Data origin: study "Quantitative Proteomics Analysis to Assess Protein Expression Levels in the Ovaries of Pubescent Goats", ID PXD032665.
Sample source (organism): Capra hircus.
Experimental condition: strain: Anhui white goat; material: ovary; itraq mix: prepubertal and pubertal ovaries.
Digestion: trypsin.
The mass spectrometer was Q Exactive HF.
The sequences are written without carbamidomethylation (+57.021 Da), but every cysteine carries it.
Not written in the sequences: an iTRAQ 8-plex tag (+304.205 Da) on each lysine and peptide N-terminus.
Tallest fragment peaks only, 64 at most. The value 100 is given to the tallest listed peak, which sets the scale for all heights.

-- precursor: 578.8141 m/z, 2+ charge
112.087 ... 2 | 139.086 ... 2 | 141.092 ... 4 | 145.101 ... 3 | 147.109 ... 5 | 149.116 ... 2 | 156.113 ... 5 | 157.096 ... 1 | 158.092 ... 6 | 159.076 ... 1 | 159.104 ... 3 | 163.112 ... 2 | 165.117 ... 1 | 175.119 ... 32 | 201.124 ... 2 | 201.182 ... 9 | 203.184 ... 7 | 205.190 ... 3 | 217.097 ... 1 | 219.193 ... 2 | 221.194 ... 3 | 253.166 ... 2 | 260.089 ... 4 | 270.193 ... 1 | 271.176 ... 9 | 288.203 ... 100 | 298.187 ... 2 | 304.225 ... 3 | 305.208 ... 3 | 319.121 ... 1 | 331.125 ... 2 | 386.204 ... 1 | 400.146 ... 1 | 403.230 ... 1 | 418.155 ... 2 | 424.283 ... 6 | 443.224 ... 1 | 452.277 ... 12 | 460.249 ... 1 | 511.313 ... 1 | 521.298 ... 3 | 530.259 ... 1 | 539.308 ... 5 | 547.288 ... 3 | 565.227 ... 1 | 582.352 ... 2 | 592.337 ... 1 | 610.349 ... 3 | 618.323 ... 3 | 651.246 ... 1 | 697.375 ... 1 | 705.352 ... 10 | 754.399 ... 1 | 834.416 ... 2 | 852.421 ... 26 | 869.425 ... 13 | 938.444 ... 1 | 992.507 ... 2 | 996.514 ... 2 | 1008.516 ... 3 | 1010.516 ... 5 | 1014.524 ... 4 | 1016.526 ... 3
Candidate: FSASGDIR
P(correct): 99%
Modifications: only the fixed ones
Share of listed intensity explained: 66%
Cleavages seen: 7 of 7
Residues the ladder does not order: none
Fragment ions:
m/z 112.09: imm. R-17
m/z 158.09: y1-17
m/z 159.08: internal SA
m/z 175.12: y1
m/z 260.09: internal SGD
m/z 270.19: y2-18
m/z 271.18: y2-17
m/z 288.20: y2
m/z 331.13: internal ASGD
m/z 386.20: y3-17
m/z 403.23: y3
m/z 424.28: a1
m/z 443.22: y4-17
m/z 452.28: b1
m/z 460.25: y4
m/z 511.31: a2
m/z 521.30: b2-18
m/z 530.26: y5-17
m/z 539.31: b2
m/z 547.29: y5
m/z 582.35: a3
m/z 592.34: b3-18
m/z 610.35: b3
m/z 618.32: y6
m/z 697.38: b4
m/z 705.35: y7
m/z 754.40: b5
m/z 869.43: b6